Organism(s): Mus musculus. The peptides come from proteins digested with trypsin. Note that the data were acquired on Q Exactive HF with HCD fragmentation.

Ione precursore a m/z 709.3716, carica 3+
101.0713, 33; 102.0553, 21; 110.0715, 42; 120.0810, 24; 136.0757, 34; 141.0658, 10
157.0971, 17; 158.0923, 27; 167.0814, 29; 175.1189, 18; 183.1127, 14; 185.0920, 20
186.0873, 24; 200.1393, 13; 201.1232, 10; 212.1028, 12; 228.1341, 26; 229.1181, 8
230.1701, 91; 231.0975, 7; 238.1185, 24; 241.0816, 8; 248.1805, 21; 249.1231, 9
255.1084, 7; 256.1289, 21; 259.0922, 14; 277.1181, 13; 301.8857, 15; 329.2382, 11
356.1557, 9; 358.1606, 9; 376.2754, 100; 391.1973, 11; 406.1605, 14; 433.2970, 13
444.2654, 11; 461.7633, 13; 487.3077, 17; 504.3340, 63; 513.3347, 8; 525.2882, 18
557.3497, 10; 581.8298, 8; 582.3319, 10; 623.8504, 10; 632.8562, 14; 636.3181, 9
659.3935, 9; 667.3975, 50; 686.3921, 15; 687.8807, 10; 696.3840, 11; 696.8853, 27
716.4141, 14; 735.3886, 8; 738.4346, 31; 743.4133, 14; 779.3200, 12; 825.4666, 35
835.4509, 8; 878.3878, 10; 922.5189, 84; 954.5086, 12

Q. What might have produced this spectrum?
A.
  NASTFEEVVQVPSAYQK(+229.16) - high

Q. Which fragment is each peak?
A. 101.0713 -> Q immonium, 102.0553 -> E immonium, 120.0810 -> F immonium, 136.0757 -> Y immonium, 157.0971 -> int. PS-CO, 158.0923 -> a2, 167.0814 -> int. PS-H2O, 185.0920 -> int. PS, 186.0873 -> b2, 200.1393 -> int. VQ-CO, 201.1232 -> int. EV-CO, 228.1341 -> int. VQ, 229.1181 -> int. EV, 230.1701 -> cleaved tag, 231.0975 -> int. EE-CO, 238.1185 -> int. PSA-H2O, 241.0816 -> int. EE-H2O, 249.1231 -> int. TF, 255.1084 -> b3-H2O, 256.1289 -> int. PSA, 259.0922 -> int. EE, 277.1181 -> int. FE, 356.1557 -> b4-H2O, 358.1606 -> int. EEV, 376.2754 -> y1, 406.1605 -> int. FEE, 461.7633 -> y6^2, 487.3077 -> y2-NH3, 504.3340 -> y2, 667.3975 -> y3, 738.4346 -> y4, 779.3200 -> b7, 825.4666 -> y5, 878.3878 -> b8, 922.5189 -> y6

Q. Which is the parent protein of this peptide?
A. Src substrate cortactin (Cttn, Q60598), residues 320 to 336.

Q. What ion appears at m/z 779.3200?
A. m/z 779.3200 is identified as b7, representing the first 7 residues (NASTFEE), charge 1+.

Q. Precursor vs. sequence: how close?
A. theoretical_mz=709.3704; error=+1.7 ppm.

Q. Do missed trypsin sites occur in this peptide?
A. No missed sites.